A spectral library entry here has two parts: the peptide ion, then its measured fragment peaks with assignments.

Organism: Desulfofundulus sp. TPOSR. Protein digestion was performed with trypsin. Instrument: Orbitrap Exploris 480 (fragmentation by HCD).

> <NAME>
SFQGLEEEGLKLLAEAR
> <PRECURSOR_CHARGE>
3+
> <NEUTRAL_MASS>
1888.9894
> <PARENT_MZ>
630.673
#m/z	rel. int. %	Ion
101.072	28.5	imm(Q)
102.055	4.4	imm(E)
117.981	2.9
120.081	22.1	imm(F)
129.103	12.0
143.119	4.3	internal-GL-CO
162.092	3.6
171.113	4.0	internal-GL
175.120	4.3	y1
175.263	3.0
186.088	3.5	internal-QG
207.113	100.0	a2
207.137	5.5
210.199	3.0
235.109	22.6	b2
246.158	21.6	y2
254.152	3.8
276.133	3.2	internal-FQ
282.148	3.4	internal-GLE-H2O
284.125	3.4
299.174	3.4	internal-QGL
300.159	3.5	internal-GLE
316.114	3.1	internal-EEG
335.763	3.2
363.166	4.6	b3
375.198	4.4	y3
446.237	14.4	y4
485.805	5.7	y9++
546.636	13.9
546.971	19.6
550.327	8.1	y10++
559.328	15.9	y5
576.317	3.8
605.848	4.6	y11-H2O++
614.855	14.4	y11++
615.348	10.1
661.865	3.8
670.360	6.4	y12-H2O++
670.863	8.0	y12-NH3++
672.411	20.7	y6
673.403	6.5
679.370	28.4	y12++
726.299	5.1
735.920	15.0	y13++
755.406	3.6	y14-H2O++
764.258	7.2
764.426	85.0	y14++
800.495	10.9	y7
801.508	7.6
819.450	12.8	y15-H2O++
819.942	61.0	y15-NH3++
828.450	24.7	y15++
970.611	14.0	y9
1099.647	9.3	y10
1228.695	11.1	y11
Match probability: 0.99

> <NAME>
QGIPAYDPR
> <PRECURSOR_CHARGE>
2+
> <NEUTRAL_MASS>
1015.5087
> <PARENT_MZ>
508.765
#m/z	rel. int. %	Ion
101.072	4.1	a1
102.055	7.1
120.081	5.6
129.103	100.0
130.087	27.2
147.113	57.7
157.134	3.0
168.078	5.1	b2-H2O
169.097	3.5
175.120	4.7	y1
185.165	5.3
186.088	16.2	b2
212.140	2.5
213.159	3.6
231.114	9.9
242.151	4.0
242.184	4.4
243.135	4.3
260.198	46.6
272.173	65.7	y2
281.161	3.8	b3-H2O
282.145	5.3	b3-NH3
299.172	17.7	b3
359.682	3.8	y6++
371.187	4.5
371.241	10.7
379.743	8.8
387.204	10.7	y3
389.241	8.0
395.233	2.6
404.230	5.9
447.189	16.3	internal-PAYD
479.296	2.6
497.254	13.2
498.239	12.7
499.301	4.3
499.786	4.0
500.284	16.5
502.325	23.1
515.264	18.2
516.258	4.7
583.328	3.6
592.345	10.0
600.351	3.0
611.327	5.5
612.380	9.1
613.361	13.4
626.298	5.1
628.348	17.0
630.385	22.1
644.305	2.7
647.862	5.7
712.366	2.8
718.355	35.8	y6
727.343	8.7	b7-H2O
729.393	6.6
739.379	7.7
740.364	8.6
757.391	25.1
758.465	7.0
759.480	3.0
829.487	4.3
842.486	3.9
870.476	7.4
Match probability: 0.98

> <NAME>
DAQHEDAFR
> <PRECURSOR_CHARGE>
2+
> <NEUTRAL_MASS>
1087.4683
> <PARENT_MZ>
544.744
#m/z	rel. int. %	Ion
101.071	14.8	imm(Q)
110.072	13.7	imm(H)
112.088	7.6	imm(R-NH3)
120.081	5.3	imm(F)
129.103	33.3
130.087	30.1
136.076	11.0
143.119	3.6
147.113	55.2
158.093	5.8	y1-NH3
159.077	8.3	a2
171.114	4.7
175.120	28.7	y1
186.088	4.9
187.073	6.5	b2
200.104	4.6
219.113	5.2
243.111	7.2
260.198	11.2
269.125	4.1
272.126	5.8
272.172	9.4
303.147	6.2
309.120	4.3
359.241	17.9
387.681	17.7	y6++
393.227	9.9	y3
415.716	9.4
424.195	4.3
442.707	6.9	y7-H2O++
443.200	19.3	y7-NH3++
448.233	5.0
459.282	28.2
487.231	4.2	y8++
492.220	3.8
499.324	7.9
508.255	12.5	y4
517.291	5.1
535.801	5.1
536.309	12.6
559.294	9.5
591.293	10.8
637.296	25.0	y5
642.357	18.1
655.419	6.1
658.376	6.2
691.321	7.8
696.273	4.6
731.354	29.6
734.349	7.6
743.462	6.8
759.384	15.3
771.454	6.1
774.351	29.1	y6
801.467	5.4
802.420	19.4
818.488	17.2
830.418	100.0
844.434	4.9
915.504	54.0
917.562	4.7
943.503	52.1
960.545	6.8
961.524	4.1
Match probability: 0.99

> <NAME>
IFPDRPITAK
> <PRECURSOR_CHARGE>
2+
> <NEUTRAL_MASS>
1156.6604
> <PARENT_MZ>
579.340
#m/z	rel. int. %	Ion
110.072	1.3
120.081	22.2	imm(F)
129.103	17.0	y1-H2O
130.087	6.3	y1-NH3
147.113	11.3	y1
171.150	6.0
175.120	1.1
199.145	3.5
201.125	1.1	y2-NH3
218.151	4.0	y2
229.094	1.7
233.166	44.7	a2
240.136	1.2
260.199	1.3
261.161	11.8	b2
319.198	2.4	y3
343.225	1.8	y6++
369.188	2.2	internal-PDR
440.256	3.2	y8-H2O++
440.751	3.8	y8-NH3++
449.180	1.0
449.263	59.1	y8++
470.777	1.4
479.784	1.1
480.289	1.1
514.288	1.5	y9-NH3++
522.798	23.9	y9++
529.327	3.0	y5
551.331	2.5
570.335	1.8	p-H2O++
588.342	1.4
659.270	1.4
680.380	2.6	internal-PDRPIT
685.436	4.1	y6
701.423	2.9
723.416	1.3
751.413	5.6
769.424	7.9
782.454	1.1	y7-H2O
800.464	3.6	y7
811.483	1.6	a7
829.517	1.8
839.485	1.8	b7
879.510	4.0	y8-H2O
880.492	4.0	y8-NH3
896.511	1.5
897.347	1.8
897.519	100.0	y8
922.522	1.0	b8-H2O
929.564	2.5
940.539	2.9	b8
958.561	5.8
983.575	2.5	a9
1011.564	3.4	b9
1028.606	1.4
1029.589	1.5
1044.594	6.1	y9
1045.583	2.7
Match probability: 0.99